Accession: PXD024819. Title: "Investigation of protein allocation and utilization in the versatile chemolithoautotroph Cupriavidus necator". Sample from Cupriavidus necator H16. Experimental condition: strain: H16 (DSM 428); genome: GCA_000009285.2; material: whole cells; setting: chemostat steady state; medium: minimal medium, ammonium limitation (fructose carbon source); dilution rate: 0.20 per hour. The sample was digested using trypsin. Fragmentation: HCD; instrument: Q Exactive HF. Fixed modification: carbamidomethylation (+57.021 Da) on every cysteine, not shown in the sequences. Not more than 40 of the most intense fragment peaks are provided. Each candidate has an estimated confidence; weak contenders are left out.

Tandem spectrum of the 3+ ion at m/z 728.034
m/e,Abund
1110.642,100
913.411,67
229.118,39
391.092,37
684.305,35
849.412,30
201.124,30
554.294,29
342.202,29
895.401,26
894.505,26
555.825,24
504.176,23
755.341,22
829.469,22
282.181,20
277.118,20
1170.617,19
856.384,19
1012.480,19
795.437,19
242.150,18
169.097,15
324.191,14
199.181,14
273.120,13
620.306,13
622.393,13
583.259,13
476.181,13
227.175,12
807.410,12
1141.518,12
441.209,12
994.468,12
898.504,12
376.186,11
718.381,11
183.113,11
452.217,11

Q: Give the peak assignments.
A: 169.097 is int PA, 199.181 is int IL-CO, 201.124 is y2-NH3, 227.175 is int IL, 229.118 is int EV, 242.150 is int LQ, 273.120 is b4, 277.118 is int FE, 282.181 is int PAI, 376.186 is int VFE, 441.209 is b6, 452.217 is y4, 554.294 is b7, 583.259 is y5, 620.306 is y6-CH4SO, 622.393 is int PAILQV, 684.305 is y6, 755.341 is y7, 795.437 is b9, 849.412 is y9-CH4SO, 856.384 is y8, 894.505 is b10, 895.401 is y9-H2O, 913.411 is y9, 994.468 is y10-H2O, 1012.480 is y10, 1141.518 is y11, 1170.617 is b12

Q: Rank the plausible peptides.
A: AGGSPAILQVFEVGTATMM[+15.9949]SAK [0.95]

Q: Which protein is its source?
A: sn-glycerol-3-phosphate-binding periplasmic protein UgpB (ugpB, Q0K995), residues 79 to 100.

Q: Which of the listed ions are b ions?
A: b4, b6, b7, b9, b10 and b12.

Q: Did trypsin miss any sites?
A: Zero missed sites.

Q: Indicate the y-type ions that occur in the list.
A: y4, y5, y6, y7, y8, y9, y10 and y11.